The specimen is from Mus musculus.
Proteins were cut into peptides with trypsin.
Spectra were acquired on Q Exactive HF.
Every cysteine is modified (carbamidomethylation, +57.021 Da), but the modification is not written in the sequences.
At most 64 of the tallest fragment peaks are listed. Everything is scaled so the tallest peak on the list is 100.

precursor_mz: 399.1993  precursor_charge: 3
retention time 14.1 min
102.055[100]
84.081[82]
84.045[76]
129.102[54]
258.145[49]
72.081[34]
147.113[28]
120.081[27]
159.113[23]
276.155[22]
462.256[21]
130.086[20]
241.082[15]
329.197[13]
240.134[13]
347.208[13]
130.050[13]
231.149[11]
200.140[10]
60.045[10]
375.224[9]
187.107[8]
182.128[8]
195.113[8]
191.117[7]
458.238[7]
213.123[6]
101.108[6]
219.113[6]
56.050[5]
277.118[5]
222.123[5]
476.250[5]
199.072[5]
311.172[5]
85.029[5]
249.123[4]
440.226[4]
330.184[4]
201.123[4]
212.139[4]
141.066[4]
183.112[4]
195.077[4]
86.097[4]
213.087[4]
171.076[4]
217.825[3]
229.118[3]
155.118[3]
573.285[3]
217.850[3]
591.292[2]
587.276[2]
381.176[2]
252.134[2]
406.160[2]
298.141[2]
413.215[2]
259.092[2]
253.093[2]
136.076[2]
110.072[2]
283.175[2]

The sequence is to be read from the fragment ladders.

With a charge of 3+, the precursor at m/z 399.1993 amounts to 1194.576 Da as a neutral molecule.

Here is the y series, read from the C-terminus and starting from water plus a proton (19.018):
y1 147.113: +128.095 = K
y2 276.155: +129.042 = E
y3 375.224: +99.069 = V
y4 462.256: +87.032 = S
Taking the last y ion from MH+ leaves 733.33 = an open gap

b series (read from the N-terminus; start 1.007, a proton):
b2 200.140: +199.133 = a gap (could be A + K, in either order)
b3 347.208: +147.068 = F
b4 476.250: +129.042 = E

From b 476.250, y 462.256 and the neutral mass: 258.08 = maybe E + E

Partial sequence: <gap 199.133>FE<gap 258.08>SVEK.

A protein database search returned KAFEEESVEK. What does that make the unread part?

KA accounts for the 199.133 gap (calc. 199.132).
EE accounts for the 258.08 gap (calc. 258.085).
Total: 1194.577 Da calculated, 1194.576 Da from the precursor.

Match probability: 0.99
Labelled peaks: 102.055 = immonium E | 84.081 = immonium K-NH3 | 84.045 = immonium E-H2O | 129.102 = y1-H2O | 258.145 = y2-H2O | 72.081 = immonium V | 147.113 = y1 | 120.081 = immonium F | 276.155 = y2 | 462.256 = y4 | 130.086 = y1-NH3 | 329.197 = b3-H2O | 347.208 = b3 | 200.140 = b2 | 60.045 = immonium S | 375.224 = y3 | 182.128 = b2-H2O | 458.238 = b4-H2O | 101.108 = a1 | 476.250 = b4 | 330.184 = b3-NH3 | 183.112 = b2-NH3 | 573.285 = y5-H2O | 406.160 = int. FEE